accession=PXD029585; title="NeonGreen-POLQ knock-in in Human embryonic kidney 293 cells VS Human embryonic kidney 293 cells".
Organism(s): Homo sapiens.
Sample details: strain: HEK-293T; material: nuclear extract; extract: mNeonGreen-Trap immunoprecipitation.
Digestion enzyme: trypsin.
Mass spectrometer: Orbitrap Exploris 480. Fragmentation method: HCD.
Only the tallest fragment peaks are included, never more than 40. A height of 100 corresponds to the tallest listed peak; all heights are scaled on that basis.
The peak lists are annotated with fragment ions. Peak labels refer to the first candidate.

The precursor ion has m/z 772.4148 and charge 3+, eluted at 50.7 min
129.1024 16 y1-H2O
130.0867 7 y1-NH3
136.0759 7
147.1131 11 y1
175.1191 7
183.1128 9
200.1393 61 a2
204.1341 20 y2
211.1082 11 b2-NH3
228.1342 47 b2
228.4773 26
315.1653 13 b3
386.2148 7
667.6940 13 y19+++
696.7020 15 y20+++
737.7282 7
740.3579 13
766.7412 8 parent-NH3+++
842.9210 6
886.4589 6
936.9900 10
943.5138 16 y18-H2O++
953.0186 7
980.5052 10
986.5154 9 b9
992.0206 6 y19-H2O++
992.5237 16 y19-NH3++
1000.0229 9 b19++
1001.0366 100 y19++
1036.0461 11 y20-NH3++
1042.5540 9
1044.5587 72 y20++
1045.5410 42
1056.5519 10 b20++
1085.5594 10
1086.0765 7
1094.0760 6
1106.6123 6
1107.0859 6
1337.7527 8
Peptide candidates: {"NLSPSFSRPASTIARPNMALGK": "strong"}
Modifications: none
Formula: C100H167N31O30S
Precursor mass error: +0.4 ppm
Share of listed intensity explained: 69%
Protein's organism: Homo sapiens
Measured neutral mass: 2314.223 Da
Stretches of unproven order: N1-L2, P4-P9, A10-A19